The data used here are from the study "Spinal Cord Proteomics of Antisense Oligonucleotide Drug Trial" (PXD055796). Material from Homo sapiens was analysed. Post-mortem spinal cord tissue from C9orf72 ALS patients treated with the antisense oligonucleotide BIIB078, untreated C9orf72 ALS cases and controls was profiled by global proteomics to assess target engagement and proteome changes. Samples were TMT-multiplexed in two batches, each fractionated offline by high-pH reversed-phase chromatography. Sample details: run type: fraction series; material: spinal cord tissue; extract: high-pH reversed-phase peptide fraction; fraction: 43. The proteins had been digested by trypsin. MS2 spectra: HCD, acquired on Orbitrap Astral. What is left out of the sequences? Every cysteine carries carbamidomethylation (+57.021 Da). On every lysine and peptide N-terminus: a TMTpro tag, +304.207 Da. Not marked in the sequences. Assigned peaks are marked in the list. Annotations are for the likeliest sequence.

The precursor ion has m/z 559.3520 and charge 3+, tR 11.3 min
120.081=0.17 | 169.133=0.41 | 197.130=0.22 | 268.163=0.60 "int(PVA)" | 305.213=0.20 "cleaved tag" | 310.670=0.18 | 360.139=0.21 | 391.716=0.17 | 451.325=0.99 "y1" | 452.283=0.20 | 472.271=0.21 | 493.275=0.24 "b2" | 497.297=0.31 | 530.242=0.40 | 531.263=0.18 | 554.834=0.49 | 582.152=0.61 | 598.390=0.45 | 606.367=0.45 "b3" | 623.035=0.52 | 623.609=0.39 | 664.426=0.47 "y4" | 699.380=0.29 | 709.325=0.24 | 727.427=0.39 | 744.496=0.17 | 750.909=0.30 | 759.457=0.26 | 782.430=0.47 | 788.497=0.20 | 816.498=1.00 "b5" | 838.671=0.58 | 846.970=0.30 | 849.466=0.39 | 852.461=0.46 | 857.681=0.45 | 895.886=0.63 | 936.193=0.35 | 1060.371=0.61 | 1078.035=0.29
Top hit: GMLPIPVAAAK
Conf.: 99%
Could also be: none in contention
Mods: only the fixed ones
Precursor mass error: -0.6 ppm
Backbone bonds with an ion: 5 of 10
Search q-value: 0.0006
Protein match: Calcium uptake protein 3, mitochondrial (MICU3, Q86XE3)
Species: Homo sapiens
Neutral mass: 1675.034 Da